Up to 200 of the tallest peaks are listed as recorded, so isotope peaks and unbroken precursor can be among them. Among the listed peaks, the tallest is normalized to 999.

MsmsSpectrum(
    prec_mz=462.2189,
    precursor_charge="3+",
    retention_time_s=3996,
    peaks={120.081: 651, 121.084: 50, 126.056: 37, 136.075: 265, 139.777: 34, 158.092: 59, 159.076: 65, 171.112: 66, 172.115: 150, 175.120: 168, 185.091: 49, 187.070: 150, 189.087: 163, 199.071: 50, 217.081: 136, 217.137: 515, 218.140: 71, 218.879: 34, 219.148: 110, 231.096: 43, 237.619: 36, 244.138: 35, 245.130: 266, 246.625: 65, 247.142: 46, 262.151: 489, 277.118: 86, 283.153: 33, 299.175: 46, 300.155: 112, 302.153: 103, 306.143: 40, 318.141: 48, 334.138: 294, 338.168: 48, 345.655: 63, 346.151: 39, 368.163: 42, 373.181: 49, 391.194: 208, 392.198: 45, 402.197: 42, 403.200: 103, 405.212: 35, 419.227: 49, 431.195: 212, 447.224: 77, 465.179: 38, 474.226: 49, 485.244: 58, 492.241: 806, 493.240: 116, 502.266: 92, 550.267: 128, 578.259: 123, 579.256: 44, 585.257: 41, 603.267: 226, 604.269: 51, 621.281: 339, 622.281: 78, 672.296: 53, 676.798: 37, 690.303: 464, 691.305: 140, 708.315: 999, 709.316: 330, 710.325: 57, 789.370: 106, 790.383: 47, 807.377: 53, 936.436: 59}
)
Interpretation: MLGEFVSETESR, probability 99%
Modifications: none | Elemental formula: C58H93N15O22S | Monoisotopic mass: 1383.6340 Da | Mass error: +0.6 ppm | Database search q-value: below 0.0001 | Source protein: Fibrinogen alpha chain (FGA, P02671) | Location: 536-547 | Taxon: Homo sapiens | Specificity: one end was not made by the enzyme | Stretches of unproven order: M1-L2
What each peak is: 120.08: Imm-F | 121.08: Imm-F isotope | 158.09: y1-NH3 | 159.08: internal GE-CO | 171.11: internal LG | 175.12: y1 | 187.07: internal GE | 189.09: internal SE-CO | 199.07: internal SE-H2O | 217.08: internal SE | 217.14: a2 | 218.14: a2 isotope | 219.15: internal FV-CO | 231.10: internal ET | 237.62: y4-H2O(2+) | 244.14: y2-H2O | 245.13: b2 | 246.63: y4(2+) | 247.14: internal FV | 262.15: y2 | 277.12: internal EF | 300.16: internal LGE | 302.15: b3 | 334.14: internal GEF | 345.66: y6-H2O(2+) | 346.15: y6-NH3(2+) | 373.18: y3-H2O | 391.19: y3 | 392.20: y3 isotope | 403.20: a4 | 431.20: b4 | 447.22: internal LGEF | 474.23: y4-H2O | 492.24: y4 | 493.24: y4 isotope | 550.27: a5 | 578.26: b5 | 603.27: y5-H2O | 604.27: y5-H2O isotope | 621.28: y5 | 622.28: y5 isotope | 690.30: y6-H2O | 691.31: y6-H2O isotope | 708.32: y6 | 709.32: y6 isotope | 710.33: y6 2nd isotope | 789.37: y7-H2O | 807.38: y7 | 936.44: y8-H2O

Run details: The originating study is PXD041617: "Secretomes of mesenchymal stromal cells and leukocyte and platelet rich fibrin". Sample source (organism): Homo sapiens. Sample details: material: L-PRF conditioned medium; extract: conditioned medium, 3 kDa ultrafiltration. Enzyme: trypsin. Setup: LTQ Orbitrap Elite, HCD.